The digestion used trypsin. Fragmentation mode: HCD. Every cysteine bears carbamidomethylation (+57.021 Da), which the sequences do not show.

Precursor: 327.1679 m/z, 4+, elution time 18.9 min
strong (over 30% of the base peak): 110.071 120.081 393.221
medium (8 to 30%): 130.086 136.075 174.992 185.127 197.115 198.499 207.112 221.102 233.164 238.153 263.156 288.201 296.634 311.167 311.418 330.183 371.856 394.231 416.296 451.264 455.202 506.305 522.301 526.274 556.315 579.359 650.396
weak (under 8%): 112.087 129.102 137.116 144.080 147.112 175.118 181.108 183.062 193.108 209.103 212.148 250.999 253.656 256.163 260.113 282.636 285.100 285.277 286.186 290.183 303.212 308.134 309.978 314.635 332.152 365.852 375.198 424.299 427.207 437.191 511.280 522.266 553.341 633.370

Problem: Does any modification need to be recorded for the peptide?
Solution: Yes. Present: oxidation on M2.

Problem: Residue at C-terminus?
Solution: K = lysine.

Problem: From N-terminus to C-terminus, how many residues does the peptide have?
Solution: Residues: 10.

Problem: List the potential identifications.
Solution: HM(+15.99)SFHAYIRK
Match probability: 99%

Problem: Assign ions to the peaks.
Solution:
ion	m/z
immonium H	110.071
immonium R-NH3	112.087
immonium F	120.081
y1-H2O	129.102
y1-NH3	130.086
immonium Y	136.075
y1	147.112
internal-HA-CO	181.108
internal-HA	209.103
b2-CH4SO	221.102
y6(3+)	263.156
b2	285.100
y2-NH3	286.186
y4(2+)	290.183
y2	303.212
b3-CH4SO	308.134
p-CH4SO(4+)	311.167
p-CH4SO(4+) M+1	311.418
y6(2+)	394.231
y3	416.296
b4-CH4SO	455.202
y8(2+)	511.280
y4	579.359
y5-NH3	633.370
y5	650.396

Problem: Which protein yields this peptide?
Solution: Nuclear protein localization protein 4 homolog (NPLOC4, Q8TAT6), residues 161 to 170.

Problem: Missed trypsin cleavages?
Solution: After R9; 1 in total.

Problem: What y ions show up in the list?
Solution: y1, y2, y3, y4, y5, y6 and y8.